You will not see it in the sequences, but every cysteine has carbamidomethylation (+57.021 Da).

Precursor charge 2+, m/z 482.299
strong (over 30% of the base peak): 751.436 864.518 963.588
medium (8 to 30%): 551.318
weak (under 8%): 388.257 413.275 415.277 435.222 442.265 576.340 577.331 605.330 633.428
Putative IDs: {"VLK[Lactyl]YAGLK": "75%", "none of these": "25%"}
Identified fragments: 388.257 -> y4 | 413.275 -> b3 | 435.222 -> int(K[Lactyl]YA) | 551.318 -> y5 | 576.340 -> b4 | 751.436 -> y6 | 864.518 -> y7 | 963.588 -> prec

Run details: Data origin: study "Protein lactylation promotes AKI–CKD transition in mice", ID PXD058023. The material is from Mus musculus. Sample conditions: material: kidney. The protease used was trypsin. Acquired on timsTOF Pro. Multiply charged fragments may be listed at their singly charged m/z, since the data were charge-deconvoluted.